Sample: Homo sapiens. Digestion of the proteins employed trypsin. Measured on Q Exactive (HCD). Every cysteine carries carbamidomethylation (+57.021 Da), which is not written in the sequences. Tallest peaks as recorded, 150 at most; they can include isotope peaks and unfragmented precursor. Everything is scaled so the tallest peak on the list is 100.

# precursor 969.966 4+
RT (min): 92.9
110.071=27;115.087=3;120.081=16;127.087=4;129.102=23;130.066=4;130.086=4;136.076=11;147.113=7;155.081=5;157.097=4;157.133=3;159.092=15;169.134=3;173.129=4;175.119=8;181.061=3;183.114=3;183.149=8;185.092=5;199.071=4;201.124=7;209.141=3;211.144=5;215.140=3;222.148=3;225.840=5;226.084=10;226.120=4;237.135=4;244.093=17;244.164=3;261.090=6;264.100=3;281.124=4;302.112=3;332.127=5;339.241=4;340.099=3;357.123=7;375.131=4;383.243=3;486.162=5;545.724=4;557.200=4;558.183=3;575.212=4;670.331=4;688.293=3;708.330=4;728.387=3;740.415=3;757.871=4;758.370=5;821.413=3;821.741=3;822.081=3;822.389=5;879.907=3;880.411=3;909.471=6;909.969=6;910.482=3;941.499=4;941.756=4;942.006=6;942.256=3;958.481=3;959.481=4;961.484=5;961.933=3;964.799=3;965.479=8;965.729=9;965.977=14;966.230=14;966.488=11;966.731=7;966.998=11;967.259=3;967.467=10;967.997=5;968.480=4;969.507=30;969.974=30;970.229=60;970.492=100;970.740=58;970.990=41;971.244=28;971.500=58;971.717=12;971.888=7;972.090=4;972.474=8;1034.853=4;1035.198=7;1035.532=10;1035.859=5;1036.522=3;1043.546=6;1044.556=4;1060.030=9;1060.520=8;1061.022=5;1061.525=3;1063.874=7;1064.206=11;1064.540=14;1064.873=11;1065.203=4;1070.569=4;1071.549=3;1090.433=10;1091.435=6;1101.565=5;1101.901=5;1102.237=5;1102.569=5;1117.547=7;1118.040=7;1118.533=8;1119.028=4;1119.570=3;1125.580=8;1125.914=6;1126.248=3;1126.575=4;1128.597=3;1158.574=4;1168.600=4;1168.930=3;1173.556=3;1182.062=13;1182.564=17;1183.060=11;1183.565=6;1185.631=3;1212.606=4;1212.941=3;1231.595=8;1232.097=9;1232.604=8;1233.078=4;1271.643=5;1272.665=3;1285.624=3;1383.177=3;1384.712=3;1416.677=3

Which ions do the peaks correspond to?
110.07,imm(H)
129.10,y1-H2O
1182.56,y19++ 13C
244.09,b2
120.08,imm(F)
159.09,imm(W)
1064.54,y27+++ 13C2
966.23,parent-H2O++++ 13C3
965.98,parent-H2O++++ 13C2
1182.06,y19++
136.08,imm(Y)
1064.21,y27+++ 13C
1064.87,y27+++ 13C3
1183.06,y19++ 13C2
226.08,b2-H2O
967.47,b9-H2O
1232.10,y20++ 13C
965.73,parent-H2O++++ 13C
1060.03,y17++
965.48,parent-H2O++++
1118.53,y18++ 13C2
1232.60,y20++ 13C2
183.15,int. PL-CO
1231.60,y20++
1118.04,y18++ 13C
357.12,b3-H2O
1063.87,y27+++
201.12,int. IS
1117.55,y18++
147.11,y1
909.47,y15++
909.97,y15++ 13C
261.09,int. ME
1183.57,y19++ 13C3
1043.55,y8
822.39,b15++
185.09,int. SP
332.13,int. MEA
758.37,b14++ 13C
1271.64,y10
1102.24,y28+++ 13C2
1102.57,y28+++ 13C3
486.16,b4-H2O
1101.90,y28+++ 13C
211.14,int. PL
1101.57,y28+++
1034.85,y26+++
708.33,b13++
130.09,y1-NH3
375.13,b3
1158.57,y9
237.14,int. HV
557.20,b5-H2O
1119.03,y18++ 13C3
1044.56,y8 13C
757.87,b14++
575.21,b5
157.10,int. SP-CO
173.13,int. IS-CO
339.24,int. PLK
302.11,int. DW
822.08,y20+++ 13C2
879.91,b16++
821.41,y20+++
383.24,y3
821.74,y20+++ 13C
209.14,int. HV-CO
688.29,b6
1173.56,y19-NH3++
964.80,y24+++
880.41,b16++ 13C
728.39,y12++
958.48,y16-NH3++
183.11,int. IS-H2O
558.18,b5-NH3

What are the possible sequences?
ENMEAISPLKNGMVEDWDSFQAILDHTYKMHVK (prob. 99%)

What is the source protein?
Actin-like protein 6A (ACTL6A, O96019), residues 80 to 112.

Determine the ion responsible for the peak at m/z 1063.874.
The m/z 1063.874 peak is y27+++, meaning the last 27 residues (SPLKNGMVEDWDSFQAILDHTYKMHVK), charge 3+.